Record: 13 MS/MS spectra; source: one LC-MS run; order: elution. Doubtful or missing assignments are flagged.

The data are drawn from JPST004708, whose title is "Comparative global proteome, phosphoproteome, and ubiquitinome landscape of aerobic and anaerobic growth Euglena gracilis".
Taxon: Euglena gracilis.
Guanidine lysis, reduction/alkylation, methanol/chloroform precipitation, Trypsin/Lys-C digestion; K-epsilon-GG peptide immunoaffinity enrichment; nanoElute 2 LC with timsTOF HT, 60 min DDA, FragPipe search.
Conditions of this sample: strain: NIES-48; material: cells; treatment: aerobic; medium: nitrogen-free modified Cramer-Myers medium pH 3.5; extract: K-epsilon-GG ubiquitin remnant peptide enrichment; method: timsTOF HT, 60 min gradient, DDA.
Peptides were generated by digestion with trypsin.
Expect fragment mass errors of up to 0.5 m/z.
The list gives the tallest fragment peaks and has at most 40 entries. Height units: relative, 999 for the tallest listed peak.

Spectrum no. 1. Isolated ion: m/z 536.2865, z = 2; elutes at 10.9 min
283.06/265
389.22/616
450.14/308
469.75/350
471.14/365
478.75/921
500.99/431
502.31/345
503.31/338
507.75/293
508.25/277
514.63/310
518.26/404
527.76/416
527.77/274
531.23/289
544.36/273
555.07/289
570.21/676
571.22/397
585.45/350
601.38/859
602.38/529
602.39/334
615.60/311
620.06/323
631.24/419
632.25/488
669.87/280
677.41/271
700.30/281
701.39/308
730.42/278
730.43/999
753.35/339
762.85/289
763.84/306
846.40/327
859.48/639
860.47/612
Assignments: {"y2 +K[GG]K": 389.22, "y3 +L": 502.31, "y4 +V": 601.38, "y5 +E": 730.43, "y6 +E": 859.48, "y7²⁺ +P": 478.75, "b4": 471.14, "b5 +V": 570.21}
Likeliest peptide: DPEEVLK[GG]K
Confidence: 80%
Other candidates: DPEEVLKK[GG] - 15%

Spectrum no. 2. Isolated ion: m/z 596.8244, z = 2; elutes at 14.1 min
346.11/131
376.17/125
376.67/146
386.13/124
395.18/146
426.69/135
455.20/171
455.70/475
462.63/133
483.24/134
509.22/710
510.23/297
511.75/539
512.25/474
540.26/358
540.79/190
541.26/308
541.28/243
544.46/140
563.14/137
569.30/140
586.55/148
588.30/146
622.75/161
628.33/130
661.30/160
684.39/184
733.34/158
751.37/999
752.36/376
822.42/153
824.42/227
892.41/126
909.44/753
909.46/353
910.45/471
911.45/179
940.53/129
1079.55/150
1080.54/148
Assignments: {"y3 +YGR": 395.18, "y4 +N": 509.22, "y5 +K[GG]": 751.37, "y5²⁺": 376.17, "y6 +A": 822.42, "y7 +S": 909.44, "y7²⁺": 455.70, "y8²⁺ +L": 511.75, "y9 +G": 1079.55, "y9²⁺": 540.26, "b6": 684.39, "y5-H2O": 733.34, "y7-NH3": 892.41, "y4+i": 510.23, "y5+i": 752.36}
Likeliest peptide: LGLSAK[GG]NYGR
Confidence: 99%
Mods: a diglycine remnant of ubiquitin on K6
Share of listed intensity explained: 53%

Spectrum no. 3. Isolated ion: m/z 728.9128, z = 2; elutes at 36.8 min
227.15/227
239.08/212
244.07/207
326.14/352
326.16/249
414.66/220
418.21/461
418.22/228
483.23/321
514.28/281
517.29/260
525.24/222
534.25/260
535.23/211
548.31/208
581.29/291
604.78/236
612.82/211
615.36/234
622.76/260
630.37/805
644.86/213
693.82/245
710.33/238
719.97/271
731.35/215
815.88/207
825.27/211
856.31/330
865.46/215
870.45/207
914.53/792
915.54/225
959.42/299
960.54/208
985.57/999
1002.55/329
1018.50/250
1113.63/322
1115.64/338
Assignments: {"y4": 418.21, "y5 +V": 517.29, "y6 +L": 630.37, "y9 +NAV": 914.53, "y10 +A": 985.57, "y11 +Q": 1113.63, "y11-H2O²⁺": 548.31, "b3-H2O": 326.14, "b5-H2O": 525.24, "b7-H2O": 710.33, "parent-H2O²⁺": 719.97, "y9+i": 915.54}
Likeliest peptide: ETLQANAVLVSVGR
Confidence: 90%
Mods: none
Share of listed intensity explained: 43%

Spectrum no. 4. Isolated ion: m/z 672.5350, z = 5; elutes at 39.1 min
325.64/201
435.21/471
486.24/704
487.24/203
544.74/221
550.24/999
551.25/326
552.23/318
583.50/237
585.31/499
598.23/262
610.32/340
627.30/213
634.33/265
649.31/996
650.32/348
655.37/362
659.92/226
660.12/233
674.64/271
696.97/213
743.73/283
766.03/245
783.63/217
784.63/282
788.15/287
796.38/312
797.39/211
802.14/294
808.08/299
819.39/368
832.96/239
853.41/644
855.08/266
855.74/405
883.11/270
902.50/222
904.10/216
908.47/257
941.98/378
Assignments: {"y3 +LM[Oxidation]R": 435.21, "y4 +D": 550.24, "y5 +V": 649.31, "y6 +F": 796.38, "y7 +G": 853.41, "y14²⁺": 819.39, "y22³⁺": 808.08, "b12²⁺": 598.23, "b25³⁺": 855.08, "b26³⁺ +F": 904.10, "y4+i": 551.25, "y5+i": 650.32}
Likeliest peptide: M[Oxidation]SGGDHLHSGTVVGKLEGEREVTLGFVDLM[Oxidation]R
Confidence: 90%
Mods: oxidation on M1 and oxidation on M30
Share of listed intensity explained: 40%

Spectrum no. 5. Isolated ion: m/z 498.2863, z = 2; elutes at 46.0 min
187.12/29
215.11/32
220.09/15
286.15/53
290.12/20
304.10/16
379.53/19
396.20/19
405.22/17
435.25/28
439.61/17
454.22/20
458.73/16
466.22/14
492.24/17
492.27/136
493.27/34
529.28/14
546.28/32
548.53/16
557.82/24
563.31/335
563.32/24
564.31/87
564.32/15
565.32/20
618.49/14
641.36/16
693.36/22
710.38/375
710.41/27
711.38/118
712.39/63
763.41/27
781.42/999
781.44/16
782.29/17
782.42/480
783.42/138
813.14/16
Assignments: {"y3 +FLR": 435.25, "y4 +G": 492.27, "y5 +A": 563.31, "y6 +F": 710.38, "y7 +A": 781.42, "b2 +TI": 215.11, "b3 +A": 286.15, "y5-NH3": 546.28, "y6-NH3": 693.36, "y7-H2O": 763.41, "a2": 187.12, "y4+i": 493.27}
Likeliest peptide: TIAFAGFLR
Confidence: 90%
Mods: none
Share of listed intensity explained: 62%

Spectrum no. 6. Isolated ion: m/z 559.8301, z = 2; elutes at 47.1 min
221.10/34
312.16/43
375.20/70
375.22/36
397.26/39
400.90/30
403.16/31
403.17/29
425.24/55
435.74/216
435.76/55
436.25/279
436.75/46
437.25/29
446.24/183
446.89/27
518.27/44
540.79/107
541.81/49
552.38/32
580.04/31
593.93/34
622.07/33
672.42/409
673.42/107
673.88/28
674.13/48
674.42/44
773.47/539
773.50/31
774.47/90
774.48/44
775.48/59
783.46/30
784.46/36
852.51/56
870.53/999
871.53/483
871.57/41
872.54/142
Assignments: {"y3 +LSR": 375.20, "y4 +A": 446.24, "y6 +LL": 672.42, "y7 +T": 773.47, "y8 +P": 870.53, "y8²⁺": 436.25, "b6": 673.42, "y8-H2O": 852.51, "a2": 221.10, "y8+i": 871.53}
Likeliest peptide: TFPTLLALSR
Confidence: 99%
Mods: none
Share of listed intensity explained: 67%

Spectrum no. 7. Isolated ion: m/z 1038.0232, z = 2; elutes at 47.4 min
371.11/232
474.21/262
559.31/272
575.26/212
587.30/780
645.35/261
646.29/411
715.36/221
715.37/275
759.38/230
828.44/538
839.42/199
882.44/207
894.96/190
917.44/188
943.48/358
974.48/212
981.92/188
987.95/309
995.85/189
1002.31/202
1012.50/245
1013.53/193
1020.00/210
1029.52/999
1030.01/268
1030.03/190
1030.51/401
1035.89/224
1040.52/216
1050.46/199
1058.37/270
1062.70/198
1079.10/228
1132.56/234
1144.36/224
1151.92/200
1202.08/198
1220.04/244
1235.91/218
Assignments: {"y5": 575.26, "y6 +A": 646.29, "y7 +I": 759.38, "y9 +TN": 974.48, "y11 +GT": 1132.56, "y17²⁺": 917.44, "b4": 474.21, "b5 +L": 587.30, "b6 +Q": 715.37, "b7 +L": 828.44, "b8 +D": 943.48, "a5": 559.31}
Likeliest peptide: LQTMLQLDGTTNIADDIGR
Confidence: 99%
Mods: none
Share of listed intensity explained: 36%

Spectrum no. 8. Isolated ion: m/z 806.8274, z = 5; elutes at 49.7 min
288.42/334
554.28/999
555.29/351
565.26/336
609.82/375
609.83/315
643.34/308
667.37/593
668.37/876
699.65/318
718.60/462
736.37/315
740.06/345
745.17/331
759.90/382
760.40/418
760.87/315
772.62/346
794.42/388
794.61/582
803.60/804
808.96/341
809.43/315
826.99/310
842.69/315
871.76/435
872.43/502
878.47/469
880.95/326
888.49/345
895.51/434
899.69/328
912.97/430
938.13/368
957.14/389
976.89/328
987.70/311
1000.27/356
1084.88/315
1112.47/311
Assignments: {"y2 +LR": 288.42, "y4 +EH": 554.28, "y5 +I": 667.37, "y19³⁺": 699.65, "b14²⁺": 745.17, "parent-H2O⁵⁺": 803.60, "y4+i": 555.29}
Likeliest peptide: AAEIKNGRLAM[Oxidation]IGM[Oxidation]FGLEVQNHVTAQGPVANLIEHLR
Confidence: 90%
Mods: oxidation on M11 and oxidation on M14
Share of listed intensity explained: 23%

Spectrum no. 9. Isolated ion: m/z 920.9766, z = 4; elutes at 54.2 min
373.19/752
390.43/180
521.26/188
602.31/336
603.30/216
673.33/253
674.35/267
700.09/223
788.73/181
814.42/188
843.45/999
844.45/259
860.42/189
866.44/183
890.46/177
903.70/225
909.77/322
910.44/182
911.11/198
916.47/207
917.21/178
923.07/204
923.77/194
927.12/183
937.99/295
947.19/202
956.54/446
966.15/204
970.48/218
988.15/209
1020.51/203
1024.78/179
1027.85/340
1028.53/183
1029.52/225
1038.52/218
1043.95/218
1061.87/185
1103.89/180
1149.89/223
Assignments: {"y3 +PTR": 373.19, "y5 +TQ": 602.31, "y6 +A": 673.33, "y9 +LGL": 956.54, "b18²⁺": 937.99, "b28³⁺": 966.15, "b23³⁺ or b15²⁺": 788.73, "y8 or b8": 843.45, "y27³⁺ or b27³⁺": 947.19, "parent-H2O⁴⁺": 916.47}
Likeliest peptide: LFLGPLSDGAPEHLKGELPGDYGFDVLGLATQPTR
Confidence: 90%
Mods: none
Share of listed intensity explained: 38%

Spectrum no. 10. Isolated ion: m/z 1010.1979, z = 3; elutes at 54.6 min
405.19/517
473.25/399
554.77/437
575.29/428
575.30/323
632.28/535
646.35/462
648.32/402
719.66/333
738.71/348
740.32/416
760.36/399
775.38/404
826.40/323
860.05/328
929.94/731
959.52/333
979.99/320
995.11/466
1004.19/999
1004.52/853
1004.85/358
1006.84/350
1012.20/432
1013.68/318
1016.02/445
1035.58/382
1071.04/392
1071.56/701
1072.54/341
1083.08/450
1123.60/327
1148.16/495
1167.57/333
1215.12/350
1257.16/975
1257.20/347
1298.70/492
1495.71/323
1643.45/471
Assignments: {"y16²⁺": 929.94, "y19²⁺ +LAV": 1071.04, "b3 +FKE": 405.19, "b5 +IG": 575.29, "b6 +A": 646.35, "b7 +E": 775.38, "b22²⁺": 1215.12, "parent-H2O³⁺": 1004.19}
Likeliest peptide: FKEIGAELLAVSVDSQFSHLAWINTPR
Confidence: 90%
Mods: none
Share of listed intensity explained: 24%

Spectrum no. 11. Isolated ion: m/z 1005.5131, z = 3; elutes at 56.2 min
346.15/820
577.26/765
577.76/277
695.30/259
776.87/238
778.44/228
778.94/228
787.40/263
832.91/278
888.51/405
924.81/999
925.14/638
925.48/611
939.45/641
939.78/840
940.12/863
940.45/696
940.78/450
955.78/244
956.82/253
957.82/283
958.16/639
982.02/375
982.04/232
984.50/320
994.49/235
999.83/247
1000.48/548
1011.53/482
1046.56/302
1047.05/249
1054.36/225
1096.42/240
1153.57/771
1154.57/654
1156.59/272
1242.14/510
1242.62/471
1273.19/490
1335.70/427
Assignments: {"y15²⁺": 778.44, "y17²⁺ +GY": 888.51, "y18²⁺ +W": 982.02, "y19²⁺ +E": 1046.56, "y22²⁺ +YDN": 1242.14, "y24³⁺ +M[Oxidation]W": 939.78, "b3 +VVM[Oxidation]": 346.15, "b5 +WY": 695.30, "b15-H2O²⁺ or b15-NH3²⁺": 956.82, "parent-H2O³⁺": 999.83}
Likeliest peptide: VVM[Oxidation]WYDNEWGYSQRVVDLTAVVAGKL
Confidence: 90%
Mods: oxidation on M3
Share of listed intensity explained: 24%

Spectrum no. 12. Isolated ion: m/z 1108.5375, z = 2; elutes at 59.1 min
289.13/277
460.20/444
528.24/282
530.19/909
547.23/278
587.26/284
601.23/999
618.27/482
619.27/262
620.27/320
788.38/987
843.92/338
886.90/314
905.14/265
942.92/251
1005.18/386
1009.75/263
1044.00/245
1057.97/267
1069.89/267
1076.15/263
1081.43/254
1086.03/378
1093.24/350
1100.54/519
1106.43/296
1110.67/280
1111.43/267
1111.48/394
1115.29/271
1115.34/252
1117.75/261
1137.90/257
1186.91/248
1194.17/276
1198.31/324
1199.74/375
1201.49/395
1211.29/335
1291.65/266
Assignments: {"y2 +NR": 289.13, "y4 +GN": 460.20, "y5 +S": 547.23, "y6 +A": 618.27, "y8 +GL": 788.38, "y12": 1291.65, "y16²⁺": 843.92, "b4": 530.19, "b5 +A": 601.23}
Likeliest peptide: DIWDAPVQDFIQGLASGNNR
Confidence: 90%
Mods: none
Share of listed intensity explained: 35%

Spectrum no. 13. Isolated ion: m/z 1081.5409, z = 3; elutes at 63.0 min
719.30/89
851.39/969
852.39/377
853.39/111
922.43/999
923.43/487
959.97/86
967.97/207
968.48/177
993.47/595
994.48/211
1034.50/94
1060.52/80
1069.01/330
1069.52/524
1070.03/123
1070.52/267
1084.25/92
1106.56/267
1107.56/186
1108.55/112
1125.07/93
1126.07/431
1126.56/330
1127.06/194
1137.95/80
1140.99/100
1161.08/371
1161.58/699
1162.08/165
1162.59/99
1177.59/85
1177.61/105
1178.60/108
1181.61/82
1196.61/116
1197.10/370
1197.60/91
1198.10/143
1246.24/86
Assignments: {"y6": 851.39, "y7 +A": 922.43, "y8 +A": 993.47, "y9 +I": 1106.56, "y10 +A": 1177.61, "b7": 719.30, "b19²⁺": 967.97, "b21²⁺ +MA": 1069.52, "b22²⁺ +I": 1126.07, "b23²⁺ +A": 1161.08, "b24²⁺ +A": 1197.10, "y6+i": 852.39, "y7+i": 923.43, "y8+i": 994.48, "y9+i": 1107.56}
Likeliest peptide: GAWFEAGDSVDGLKLGFIAMAIAAPTEYWR
Confidence: 90%
Mods: none
Share of listed intensity explained: 61%